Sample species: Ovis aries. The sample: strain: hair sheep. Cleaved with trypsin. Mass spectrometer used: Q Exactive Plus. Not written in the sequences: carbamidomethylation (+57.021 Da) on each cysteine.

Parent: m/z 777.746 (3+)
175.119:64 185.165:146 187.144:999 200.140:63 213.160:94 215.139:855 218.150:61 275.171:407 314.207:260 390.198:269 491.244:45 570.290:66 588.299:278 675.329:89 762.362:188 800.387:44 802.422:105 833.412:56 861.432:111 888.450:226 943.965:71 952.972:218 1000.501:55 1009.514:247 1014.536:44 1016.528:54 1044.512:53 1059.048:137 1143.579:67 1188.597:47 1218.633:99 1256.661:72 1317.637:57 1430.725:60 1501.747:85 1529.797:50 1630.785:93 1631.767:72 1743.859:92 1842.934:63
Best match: TLVLEGDQTRPFIVSSPTN[Deamidated]GAK - 99%
Formula: C102H167N27O35 | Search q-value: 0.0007 | From protein: Beta-mannosidase (JEQ12_017242, A0A836AE47) | Protein's organism: Ovis aries | Precursor neutral mass: 2330.216 Da | Residues whose order the peaks leave open: T1-L2, G6-D7, Q8-R10, P11-I13, A21-K22
Fragment annotation: {"int. LV-CO": 185.165, "a2+": 187.144, "y2-H2O+": 200.140, "int. LV": 213.160, "b2+": 215.139, "y2+": 218.150, "y3+": 275.171, "b3+": 314.207, "y4+": 390.198, "y5+": 491.244, "y6-H2O+": 570.290, "y6+": 588.299, "y7+": 675.329, "y8+": 762.362, "y15++": 802.422, "y9+": 861.432, "y17++": 888.450, "y18-H2O++": 943.965, "y18++": 952.972, "y19-H2O++": 1000.501, "y19++": 1009.514, "y20++": 1059.048, "y12+": 1218.633}